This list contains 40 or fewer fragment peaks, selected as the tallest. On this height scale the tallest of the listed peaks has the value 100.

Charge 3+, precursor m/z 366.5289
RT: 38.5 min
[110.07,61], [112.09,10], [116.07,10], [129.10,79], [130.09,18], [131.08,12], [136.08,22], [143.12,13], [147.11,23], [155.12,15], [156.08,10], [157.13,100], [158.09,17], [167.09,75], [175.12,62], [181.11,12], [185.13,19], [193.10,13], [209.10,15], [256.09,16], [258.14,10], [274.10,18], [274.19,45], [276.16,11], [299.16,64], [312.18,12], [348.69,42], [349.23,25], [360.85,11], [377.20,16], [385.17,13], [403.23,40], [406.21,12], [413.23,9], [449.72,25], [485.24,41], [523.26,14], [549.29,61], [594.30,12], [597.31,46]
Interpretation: KASDVH[Carbamidomethyl]EVR
Match confidence: strong
PTMs: carbamidomethylation on H6
Share of listed intensity explained: 52%
Measured neutral mass: 1096.565 Da
Order not fixed by the main ion series: none
Identified fragments: 175.12 y1 +R, 274.19 y2 +V, 403.23 y3 +E, 597.31 y4 +H[Carbamidomethyl], 299.16 y4++, 348.69 y5++ +V, 406.21 y6++ +D, 449.72 y7++ +S, 485.24 y8++ +A, 158.09 y1-NH3, 385.17 b4-NH3, 360.85 precursor-NH3+++, 549.29 precursor++, 256.09 ASD-H2O internal, 274.10 ASD internal, 110.07 Imm-H, 112.09 Imm-R-NH3

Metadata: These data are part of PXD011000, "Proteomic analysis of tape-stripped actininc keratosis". The sample derives from Homo sapiens. Sample conditions: material: skin stratum corneum (tape strip); clinical group: actinic keratosis lesion. Digested with trypsin. Spectra were acquired by HCD fragmentation; the instrument was Q Exactive.